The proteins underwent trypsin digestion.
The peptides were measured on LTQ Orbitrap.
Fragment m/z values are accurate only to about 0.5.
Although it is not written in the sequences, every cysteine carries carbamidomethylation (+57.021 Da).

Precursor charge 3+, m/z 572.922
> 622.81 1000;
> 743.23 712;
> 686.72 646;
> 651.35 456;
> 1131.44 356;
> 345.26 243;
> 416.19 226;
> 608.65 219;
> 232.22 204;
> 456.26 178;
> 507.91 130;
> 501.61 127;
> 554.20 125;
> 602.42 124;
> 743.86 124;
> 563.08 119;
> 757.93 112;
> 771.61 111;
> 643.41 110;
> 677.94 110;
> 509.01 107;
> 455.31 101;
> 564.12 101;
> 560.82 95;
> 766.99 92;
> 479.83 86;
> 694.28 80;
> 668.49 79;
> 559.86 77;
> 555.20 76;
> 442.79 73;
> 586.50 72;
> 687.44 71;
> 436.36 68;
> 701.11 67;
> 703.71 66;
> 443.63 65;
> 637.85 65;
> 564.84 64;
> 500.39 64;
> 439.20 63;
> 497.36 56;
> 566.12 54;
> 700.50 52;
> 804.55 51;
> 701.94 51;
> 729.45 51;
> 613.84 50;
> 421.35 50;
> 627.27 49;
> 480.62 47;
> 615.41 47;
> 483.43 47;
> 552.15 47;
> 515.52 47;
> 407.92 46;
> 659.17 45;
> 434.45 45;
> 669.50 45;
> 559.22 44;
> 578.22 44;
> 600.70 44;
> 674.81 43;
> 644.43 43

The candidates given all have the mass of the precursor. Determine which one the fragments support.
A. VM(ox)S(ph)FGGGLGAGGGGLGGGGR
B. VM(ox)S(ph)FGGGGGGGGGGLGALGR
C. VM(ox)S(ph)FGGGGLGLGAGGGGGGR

B fits best. Matching the b and y ions to the spectrum gives 6 for A, 12 for B and 5 for C.

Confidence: 99%
What each peak is: 232.22 = y2+, 345.26 = y3+, 407.92 = y10++, 416.19 = y4+, 436.36 = y11++, 455.31 = y5-H2O+, 456.26 = y5-NH3+ or y12-NH3++, 586.50 = y6+, 602.42 = b16-H3PO4++, 613.84 = b15-H2O++, 622.81 = b15++, 637.85 = b17-H3PO4++, 643.41 = y7+, 644.43 = y7+ M+1, 651.35 = b16++, 677.94 = b17-H2O++, 686.72 = b17++, 694.28 = b18-H3PO4++, 700.50 = y8+, 743.23 = b18++, 1131.44 = b14+